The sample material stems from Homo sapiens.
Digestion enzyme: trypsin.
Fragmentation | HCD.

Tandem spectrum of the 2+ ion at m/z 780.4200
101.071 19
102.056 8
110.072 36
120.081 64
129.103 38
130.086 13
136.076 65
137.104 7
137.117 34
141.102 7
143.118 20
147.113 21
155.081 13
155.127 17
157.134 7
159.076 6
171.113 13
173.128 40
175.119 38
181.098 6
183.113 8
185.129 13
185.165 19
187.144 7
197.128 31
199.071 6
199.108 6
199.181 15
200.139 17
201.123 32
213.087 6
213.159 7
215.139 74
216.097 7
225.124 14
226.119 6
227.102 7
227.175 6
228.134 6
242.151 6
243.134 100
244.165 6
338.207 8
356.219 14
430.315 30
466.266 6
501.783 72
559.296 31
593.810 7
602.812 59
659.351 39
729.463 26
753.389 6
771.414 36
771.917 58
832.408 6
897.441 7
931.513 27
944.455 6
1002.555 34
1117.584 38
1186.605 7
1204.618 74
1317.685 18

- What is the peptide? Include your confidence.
  ELISN(deam)ASDALEKLR [99%]

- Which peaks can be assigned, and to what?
  y1+ 175.119; y6+ 729.463; y8+ 931.513; y8++ 466.266; y9+ 1002.555; y9++ 501.783; y10+ 1117.584; y10++ 559.296; y11+ 1204.618; y11++ 602.812; y12++ 659.351; b2+ 243.134; b3+ 356.219; y11-H2O+ 1186.605; y11-H2O++ 593.810; b2-H2O+ 225.124; b3-H2O+ 338.207; a1+ 102.056; a2+ 215.139; parent-H2O++ 771.414; internal AL-CO 157.134; internal AS 159.076; internal IS-CO 173.128; internal IS-H2O 183.113; internal AL 185.129; internal LI-CO 199.181; internal IS 201.123; internal LI 227.175; parent-H2O++ M+1 771.917